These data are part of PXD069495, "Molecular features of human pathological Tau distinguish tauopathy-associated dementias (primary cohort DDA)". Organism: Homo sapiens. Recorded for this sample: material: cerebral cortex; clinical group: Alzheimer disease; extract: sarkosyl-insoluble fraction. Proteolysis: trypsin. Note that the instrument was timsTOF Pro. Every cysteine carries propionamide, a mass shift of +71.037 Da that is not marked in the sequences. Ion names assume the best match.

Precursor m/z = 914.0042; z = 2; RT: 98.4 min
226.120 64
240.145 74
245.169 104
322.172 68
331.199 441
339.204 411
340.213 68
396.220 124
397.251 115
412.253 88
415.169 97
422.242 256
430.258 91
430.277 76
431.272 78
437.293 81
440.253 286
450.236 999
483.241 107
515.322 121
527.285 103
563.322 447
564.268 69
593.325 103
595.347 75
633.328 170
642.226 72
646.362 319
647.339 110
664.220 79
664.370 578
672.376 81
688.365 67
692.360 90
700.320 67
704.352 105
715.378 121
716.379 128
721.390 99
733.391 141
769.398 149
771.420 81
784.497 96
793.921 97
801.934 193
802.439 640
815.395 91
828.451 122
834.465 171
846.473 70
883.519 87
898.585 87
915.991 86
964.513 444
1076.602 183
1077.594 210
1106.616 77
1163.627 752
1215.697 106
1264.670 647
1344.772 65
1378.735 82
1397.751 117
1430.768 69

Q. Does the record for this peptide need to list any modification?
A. Yes, the peptide is modified: cyclisation to pyroglutamate on the N-terminus.

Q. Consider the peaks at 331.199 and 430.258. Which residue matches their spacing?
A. The gap amounts to 99.059; the matching residue is valine (V) at residue mass 99.068.

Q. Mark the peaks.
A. {"226.120": "int(PQ)", "322.172": "b3", "331.199": "y3", "339.204": "int(LPQ)", "412.253": "y4-18", "422.242": "a4", "430.258": "y4", "440.253": "int(PQLT)", "450.236": "b4", "527.285": "int(PQLTS)", "563.322": "b5", "593.325": "y5", "646.362": "b6-18", "647.339": "b6-17", "664.370": "b6", "704.352": "y6-17", "721.390": "y6", "733.391": "b7-18", "801.934": "y14^2", "834.465": "y7", "846.473": "b8-18", "1076.602": "y9", "1106.616": "b10", "1163.627": "y10", "1264.670": "y11", "1397.751": "b12"}

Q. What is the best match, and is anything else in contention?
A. (pyro)-QLPQLTSLELQYVSPK
Chance of being right: 0.99

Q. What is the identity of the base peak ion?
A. m/z 450.236 is b4: the first 4 residues (QLPQ), charge 1+.

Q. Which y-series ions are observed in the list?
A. y3, y4, y5, y6, y7, y9, y10, y11 and y14.

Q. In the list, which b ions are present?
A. b3, b4, b5, b6, b10 and b12.

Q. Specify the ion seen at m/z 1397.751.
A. The peak at m/z 1397.751 is b12: the first 12 residues (QLPQLTSLELQY), charge 1+.